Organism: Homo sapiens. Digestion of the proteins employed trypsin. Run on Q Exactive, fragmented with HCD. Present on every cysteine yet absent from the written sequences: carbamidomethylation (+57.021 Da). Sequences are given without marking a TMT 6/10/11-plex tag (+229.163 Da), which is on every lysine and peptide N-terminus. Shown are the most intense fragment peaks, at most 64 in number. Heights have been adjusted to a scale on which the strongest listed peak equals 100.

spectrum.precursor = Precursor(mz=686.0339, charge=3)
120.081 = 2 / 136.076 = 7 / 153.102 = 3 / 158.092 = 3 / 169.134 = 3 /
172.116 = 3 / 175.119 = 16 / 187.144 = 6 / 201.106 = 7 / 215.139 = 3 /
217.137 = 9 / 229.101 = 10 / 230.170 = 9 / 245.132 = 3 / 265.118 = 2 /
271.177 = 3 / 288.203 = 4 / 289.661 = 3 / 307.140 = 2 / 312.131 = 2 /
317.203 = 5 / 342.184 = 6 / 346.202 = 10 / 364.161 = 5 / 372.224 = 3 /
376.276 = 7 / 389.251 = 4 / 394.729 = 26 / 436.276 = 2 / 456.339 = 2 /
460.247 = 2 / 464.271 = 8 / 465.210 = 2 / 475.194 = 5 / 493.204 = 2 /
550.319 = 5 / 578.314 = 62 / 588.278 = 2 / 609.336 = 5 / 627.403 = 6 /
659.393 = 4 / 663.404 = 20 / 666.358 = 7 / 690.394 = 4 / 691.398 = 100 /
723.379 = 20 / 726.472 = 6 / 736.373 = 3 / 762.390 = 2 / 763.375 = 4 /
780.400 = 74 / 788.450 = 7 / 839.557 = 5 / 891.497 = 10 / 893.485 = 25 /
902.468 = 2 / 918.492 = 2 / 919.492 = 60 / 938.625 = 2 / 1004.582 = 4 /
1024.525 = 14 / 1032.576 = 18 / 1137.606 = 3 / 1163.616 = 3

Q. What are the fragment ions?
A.
175.12 y1
288.20 y2
389.25 y3
609.34 y5
666.36 y6
723.38 y7
780.40 y8
893.49 y9
1024.53 y10
1137.61 y11
317.20 b1
464.27 b2
578.31 b3
691.40 b4
788.45 b5
919.49 b6
1032.58 b7
1163.62 b8
158.09 y1-NH3
271.18 y2-NH3
372.22 y3-NH3
762.39 y8-H2O
763.38 y8-NH3
902.47 b6-NH3
436.28 a2
550.32 a3
663.40 a4
891.50 a6
1004.58 a7
187.14 internal TI-CO
201.11 internal PM-CO
215.14 internal TI
217.14 internal ML-CO
229.10 internal PM
245.13 internal ML
265.12 internal YT
342.18 internal LPM
120.08 Imm-F
136.08 Imm-Y
230.17 tag ion

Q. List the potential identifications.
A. SFNLPMLMLGGGGYTIR
Posterior probability: 99%
Could also be: none found

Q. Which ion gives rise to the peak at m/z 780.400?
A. Ion y8 is the peak at m/z 780.400: the last 8 residues (GGGGYTIR), charge 1+.

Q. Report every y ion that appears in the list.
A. y1, y2, y3, y5, y6, y7, y8, y9, y10 and y11.

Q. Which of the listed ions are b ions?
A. b1, b2, b3, b4, b5, b6, b7 and b8.